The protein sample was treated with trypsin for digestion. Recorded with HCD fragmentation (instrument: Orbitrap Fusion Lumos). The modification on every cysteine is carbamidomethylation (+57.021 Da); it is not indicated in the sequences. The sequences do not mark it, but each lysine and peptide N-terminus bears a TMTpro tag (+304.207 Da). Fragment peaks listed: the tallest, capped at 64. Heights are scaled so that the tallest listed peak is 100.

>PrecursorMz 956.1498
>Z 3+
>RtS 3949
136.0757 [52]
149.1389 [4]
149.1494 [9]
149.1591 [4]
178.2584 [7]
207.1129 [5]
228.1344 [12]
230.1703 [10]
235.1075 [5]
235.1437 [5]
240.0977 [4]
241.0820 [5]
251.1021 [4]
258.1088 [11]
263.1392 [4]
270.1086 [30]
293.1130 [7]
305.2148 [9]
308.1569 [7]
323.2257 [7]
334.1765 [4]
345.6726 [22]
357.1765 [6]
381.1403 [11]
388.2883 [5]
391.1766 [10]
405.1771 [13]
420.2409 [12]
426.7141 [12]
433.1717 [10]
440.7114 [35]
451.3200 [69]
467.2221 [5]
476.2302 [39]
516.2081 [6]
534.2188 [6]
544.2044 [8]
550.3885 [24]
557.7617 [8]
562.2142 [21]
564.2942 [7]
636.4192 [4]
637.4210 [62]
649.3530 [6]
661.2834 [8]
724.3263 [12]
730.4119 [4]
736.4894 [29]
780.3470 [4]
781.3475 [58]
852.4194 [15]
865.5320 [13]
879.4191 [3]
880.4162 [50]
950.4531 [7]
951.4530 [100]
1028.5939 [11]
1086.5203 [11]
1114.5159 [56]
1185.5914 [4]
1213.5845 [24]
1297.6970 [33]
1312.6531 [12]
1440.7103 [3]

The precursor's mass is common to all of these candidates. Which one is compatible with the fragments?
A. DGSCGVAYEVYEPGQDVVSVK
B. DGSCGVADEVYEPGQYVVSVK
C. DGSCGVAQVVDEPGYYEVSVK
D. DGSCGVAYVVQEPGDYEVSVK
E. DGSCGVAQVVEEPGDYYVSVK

DGSCGVAYVVQEPGDYEVSVK, labeled D.

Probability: 99%
Identified fragments:
451.3200  y(1)
550.3885  y(2)
637.4210  y(3)
736.4894  y(4)
865.5320  y(5)
1028.5939  y(6)
1297.6970  y(9)
649.3530  y(9)^2
420.2409  b(1)
564.2942  b(3)
724.3263  b(4)
781.3475  b(5)
880.4162  b(6)
951.4530  b(7)
1114.5159  b(8)
1213.5845  b(9)
1312.6531  b(10)
1440.7103  b(11)
852.4194  a(6)
1086.5203  a(8)
1185.5914  a(9)
207.1129  int(AY-CO)
228.1344  int(VQ)
235.1075  int(AY)
235.1437  int(YV-CO)
240.0977  int(QE-H2O)
258.1088  int(QE)
263.1392  int(YV)
270.1086  int(PGD)
293.1130  int(YE)
334.1765  int(VAY)
357.1765  int(VQE)
433.1717  int(PGDY)
562.2142  int(PGDYE)
661.2834  int(PGDYEV)
136.0757  imm Y
305.2148  intact tag